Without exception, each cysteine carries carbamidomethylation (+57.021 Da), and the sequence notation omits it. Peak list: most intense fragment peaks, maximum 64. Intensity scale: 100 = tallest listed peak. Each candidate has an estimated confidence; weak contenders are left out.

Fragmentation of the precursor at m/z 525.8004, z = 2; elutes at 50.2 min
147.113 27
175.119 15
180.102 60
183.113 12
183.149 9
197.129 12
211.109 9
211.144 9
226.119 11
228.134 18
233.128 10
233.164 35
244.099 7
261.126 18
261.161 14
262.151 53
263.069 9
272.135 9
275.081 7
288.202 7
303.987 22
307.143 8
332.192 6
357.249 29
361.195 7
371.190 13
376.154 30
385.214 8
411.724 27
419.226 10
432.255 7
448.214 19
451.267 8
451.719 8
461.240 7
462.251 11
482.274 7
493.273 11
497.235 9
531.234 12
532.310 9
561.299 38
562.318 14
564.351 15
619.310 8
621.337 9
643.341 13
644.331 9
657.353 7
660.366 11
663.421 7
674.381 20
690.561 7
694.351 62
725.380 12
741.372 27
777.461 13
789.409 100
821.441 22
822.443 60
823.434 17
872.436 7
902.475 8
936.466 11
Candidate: RDPLPDPLK, good
Modified residues: none
Formula: C47H79N13O14
Calculated monoisotopic mass: 1049.5869 Da
Precursor error: -0.7 ppm
Matched intensity: 13%
Organism: Bos taurus
Neutral mass: 1049.586 Da
Peak assignments: y1+ = 147.113; b4-NH3++ = 233.128; b2+ = 272.135; y3+ = 357.249; b4+ = 482.274; b6+ = 694.351
Likely co-fragmented peptide: LM[+15.9949]DLLADSR, 2+, precursor 525.27. Ions: y1+ = 175.119; b2+ = 261.126; y2+ = 262.151; b3+ = 376.154; y4+ = 448.214; y5+ = 561.299; y6+ = 674.381; y7+ = 789.409

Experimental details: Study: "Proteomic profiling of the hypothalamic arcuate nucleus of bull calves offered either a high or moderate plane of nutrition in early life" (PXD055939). Sample species: Bos taurus. The sample: material: hypothalamic arcuate nucleus. Proteins were proteolysed with trypsin. The measurements used Q Exactive HF as the mass spectrometer and HCD for fragmentation.